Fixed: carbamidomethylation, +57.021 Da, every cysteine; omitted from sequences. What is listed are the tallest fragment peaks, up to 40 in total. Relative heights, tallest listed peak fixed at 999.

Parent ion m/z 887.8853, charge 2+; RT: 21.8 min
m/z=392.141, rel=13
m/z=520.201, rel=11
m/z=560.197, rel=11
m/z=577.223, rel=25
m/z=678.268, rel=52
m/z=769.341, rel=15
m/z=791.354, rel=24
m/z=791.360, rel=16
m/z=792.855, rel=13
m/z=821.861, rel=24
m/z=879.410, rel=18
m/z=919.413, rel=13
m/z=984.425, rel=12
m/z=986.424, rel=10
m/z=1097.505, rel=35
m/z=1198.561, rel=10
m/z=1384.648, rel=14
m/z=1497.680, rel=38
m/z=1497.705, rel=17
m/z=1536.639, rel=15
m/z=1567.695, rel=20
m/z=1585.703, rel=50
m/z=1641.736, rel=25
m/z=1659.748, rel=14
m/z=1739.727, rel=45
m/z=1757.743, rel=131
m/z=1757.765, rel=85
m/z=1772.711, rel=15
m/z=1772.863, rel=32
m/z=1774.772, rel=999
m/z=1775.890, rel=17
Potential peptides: {"NHKEEMSQLTGQNSGD": "high, 99%"}
PTMs: none
Elemental formula: C69H111N23O30S
Monoisotopic mass: 1773.7588 Da
Cleavages seen: 9 of 15
Specificity: one end was not made by the enzyme
Residues whose order the peaks leave open: N1-S7
Peaks accounted for:
y4+	392.14
y5+	520.20
y6-NH3+	560.20
y6+	577.22
y7+	678.27
y8+	791.35
b14++	792.86
y15-H2O++	821.86
y9+	919.41
b8+	984.43
b9+	1097.51
b10+	1198.56
b13+	1497.68
b14-NH3+	1567.70
b15+	1641.74
precursor+	1774.77

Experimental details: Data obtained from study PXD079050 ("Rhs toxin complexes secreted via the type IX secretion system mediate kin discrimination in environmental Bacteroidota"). Sample: Chryseobacterium nematophagum. Recorded for this sample: material: culture supernatant (secreted proteins); genotype: wild type; time: overnight culture; extract: TCA precipitation. For digestion, trypsin was used. Instrument | timsTOF HT.